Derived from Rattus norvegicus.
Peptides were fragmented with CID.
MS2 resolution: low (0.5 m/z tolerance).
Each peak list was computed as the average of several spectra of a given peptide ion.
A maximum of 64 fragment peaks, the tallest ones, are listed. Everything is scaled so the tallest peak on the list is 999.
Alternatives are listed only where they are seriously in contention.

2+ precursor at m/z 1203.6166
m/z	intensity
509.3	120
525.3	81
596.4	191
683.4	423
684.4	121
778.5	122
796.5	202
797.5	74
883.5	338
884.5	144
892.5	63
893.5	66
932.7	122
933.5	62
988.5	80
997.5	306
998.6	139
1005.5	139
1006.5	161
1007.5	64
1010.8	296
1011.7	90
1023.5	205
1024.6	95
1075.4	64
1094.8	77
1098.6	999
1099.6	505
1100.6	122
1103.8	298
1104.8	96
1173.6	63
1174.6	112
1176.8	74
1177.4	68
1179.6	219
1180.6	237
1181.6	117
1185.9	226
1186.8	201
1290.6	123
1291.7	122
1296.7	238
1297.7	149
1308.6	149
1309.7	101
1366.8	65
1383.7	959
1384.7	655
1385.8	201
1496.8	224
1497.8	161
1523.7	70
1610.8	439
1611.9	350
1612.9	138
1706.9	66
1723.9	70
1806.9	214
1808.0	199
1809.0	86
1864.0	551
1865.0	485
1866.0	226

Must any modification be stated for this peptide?
None.

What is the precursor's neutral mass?
2405.219 Da; that is (m/z − 1.00728) times 2.

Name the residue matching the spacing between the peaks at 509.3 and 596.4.
The separation is 87.1, consistent with serine (S) at residue mass 87.0.

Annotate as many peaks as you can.
509.3 y5
525.3 b6-H2O
596.4 y6
683.4 y7
684.4 y7 13C
778.5 b9-H2O or y8-H2O
796.5 b9 or y8
883.5 y9
884.5 y9 13C
892.5 b10-H2O
893.5 b10-NH3
932.7 y19 2+
997.5 y10
998.6 y10 13C
1005.5 b11-H2O
1006.5 b11-NH3
1007.5 b11-NH3 13C
1010.8 y21 2+
1023.5 b11
1024.6 b11 13C
1075.4 y22 2+
1094.8 y23-H2O 2+
1098.6 y11
1099.6 y11 13C
1103.8 y23 2+
1179.6 y12-H2O
1180.6 y12-NH3
1181.6 y12-NH3 13C
1296.7 y13
1297.7 y13 13C
1366.8 y14-NH3
1383.7 y14
1384.7 y14 13C
1496.8 y15
1497.8 y15 13C
1523.7 b16
1610.8 y16
1611.9 y16 13C
1706.9 b18-NH3
1723.9 b18
1806.9 y18
1808.0 y18 13C
1864.0 y19
1865.0 y19 13C

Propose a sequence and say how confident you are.
LSGEGVGPVNISVVTNSLSSGYGGR
Estimated confidence: 99%

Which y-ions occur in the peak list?
y5, y6, y7, y9, y10, y11, y13, y14, y15, y16, y18, y19, y21, y22 and y23.

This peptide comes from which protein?
Keratin, type II cytoskeletal 5 (Krt5, Q6P6Q2), residues 477 to 501.